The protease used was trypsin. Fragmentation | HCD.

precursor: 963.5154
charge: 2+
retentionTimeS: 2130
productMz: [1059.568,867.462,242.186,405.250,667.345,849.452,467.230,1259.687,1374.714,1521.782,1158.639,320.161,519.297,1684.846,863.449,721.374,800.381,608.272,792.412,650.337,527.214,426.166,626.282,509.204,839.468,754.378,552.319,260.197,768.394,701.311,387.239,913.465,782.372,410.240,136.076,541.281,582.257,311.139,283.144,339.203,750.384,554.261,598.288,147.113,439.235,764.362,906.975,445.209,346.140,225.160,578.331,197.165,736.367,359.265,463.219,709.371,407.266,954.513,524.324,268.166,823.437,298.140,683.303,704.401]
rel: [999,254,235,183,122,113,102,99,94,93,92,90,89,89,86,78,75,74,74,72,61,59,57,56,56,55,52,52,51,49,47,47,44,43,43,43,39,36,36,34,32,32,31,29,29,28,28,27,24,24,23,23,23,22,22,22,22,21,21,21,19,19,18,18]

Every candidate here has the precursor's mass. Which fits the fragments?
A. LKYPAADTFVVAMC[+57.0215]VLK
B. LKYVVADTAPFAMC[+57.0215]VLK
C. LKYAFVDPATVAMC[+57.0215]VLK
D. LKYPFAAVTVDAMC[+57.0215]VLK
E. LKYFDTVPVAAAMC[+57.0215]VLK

E fits best. b and y ions that find a matching peak: 11 for A, 11 for B, 11 for C, 11 for D and 21 for E.

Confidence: 99%
Peak assignments: y1 = 147.113, y2 = 260.197, y3 = 359.265, y4 = 519.297, y5 = 650.337, y6 = 721.374, y7 = 792.412, y8 = 863.449, y10 = 1059.568, y11 = 1158.639, y12 = 1259.687, y13 = 1374.714, y14 = 1521.782, y15 = 1684.846, y16^2+ = 906.975, b2 = 242.186, b3 = 405.250, b4 = 552.319, b5 = 667.345, b6 = 768.394, b7 = 867.462, b2-NH3 = 225.160, b3-H2O = 387.239, b6-H2O = 750.384, b7-H2O = 849.452, a4 = 524.324, a7 = 839.468, p-H2O^2+ = 954.513, int. PVA = 268.166, int. YF-CO = 283.144, int. YF = 311.139, int. PVAA = 339.203, int. PVAAA = 410.240, int. YFD = 426.166, int. KYF = 439.235, int. FDTV = 463.219, int. YFDT = 527.214, int. PVAAAM = 541.281, int. KYFD = 554.261, imm Y = 136.076